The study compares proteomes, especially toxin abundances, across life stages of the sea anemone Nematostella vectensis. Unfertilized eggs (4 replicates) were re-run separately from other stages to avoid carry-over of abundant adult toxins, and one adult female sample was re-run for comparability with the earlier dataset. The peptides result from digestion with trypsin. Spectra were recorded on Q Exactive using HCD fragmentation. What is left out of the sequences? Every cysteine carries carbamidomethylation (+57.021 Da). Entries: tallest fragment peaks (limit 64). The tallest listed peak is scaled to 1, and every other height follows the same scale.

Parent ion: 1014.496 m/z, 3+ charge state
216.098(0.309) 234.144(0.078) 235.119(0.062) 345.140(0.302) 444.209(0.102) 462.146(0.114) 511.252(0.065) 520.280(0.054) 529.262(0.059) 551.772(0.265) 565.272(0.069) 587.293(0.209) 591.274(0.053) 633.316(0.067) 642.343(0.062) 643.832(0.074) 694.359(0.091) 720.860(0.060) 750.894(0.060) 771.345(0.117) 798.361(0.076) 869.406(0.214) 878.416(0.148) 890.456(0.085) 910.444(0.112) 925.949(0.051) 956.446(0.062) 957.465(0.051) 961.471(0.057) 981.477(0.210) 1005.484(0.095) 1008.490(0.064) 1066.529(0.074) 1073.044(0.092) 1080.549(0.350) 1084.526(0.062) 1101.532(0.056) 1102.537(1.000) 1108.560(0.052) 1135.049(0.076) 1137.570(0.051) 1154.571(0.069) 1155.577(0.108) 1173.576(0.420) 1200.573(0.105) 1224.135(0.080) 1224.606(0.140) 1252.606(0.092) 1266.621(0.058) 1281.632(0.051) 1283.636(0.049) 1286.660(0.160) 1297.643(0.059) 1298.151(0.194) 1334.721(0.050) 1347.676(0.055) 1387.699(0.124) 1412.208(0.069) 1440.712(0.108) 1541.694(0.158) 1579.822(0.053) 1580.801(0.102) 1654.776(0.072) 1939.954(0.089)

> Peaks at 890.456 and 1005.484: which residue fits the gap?
Here the gap is 115.028, a match for aspartate (D) with its residue mass of 115.027.

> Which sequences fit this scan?
SLAQEIMHAVGDSSDITLAPDEKQEAASK 99%

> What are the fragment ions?
y10 at 1102.54, y11 at 1173.58, b10 at 1080.55, y10(2+) at 551.77, b17-18(2+) at 869.41, b9 at 981.48, y11(2+) at 587.29, y12 at 1286.66, b15 at 1541.69, b17(2+) at 878.42, a12 at 1224.61, y13 at 1387.70, b15(2+) at 771.35, b8 at 910.44, y11-18 at 1155.58, y23(2+) at 1200.57, y9 at 1005.48, b12 at 1252.61, y13(2+) at 694.36, b19 at 1939.95, y8 at 890.46, y2 at 234.14, y22(2+) at 1135.05, y21(2+) at 1066.53, y12(2+) at 643.83, b16 at 1654.78, y6 at 633.32, b5-18 at 511.25, p-18(3+) at 1008.49, b6 at 642.34, y10-18 at 1084.53, y14(2+) at 750.89, b5 at 529.26, b19-18(2+) at 961.47, b18-18(2+) at 925.95, b11 at 1137.57

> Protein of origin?
TIR domain-containing protein (NEMVEDRAFT_v1g243976, A7SAI7), residues 127 to 155.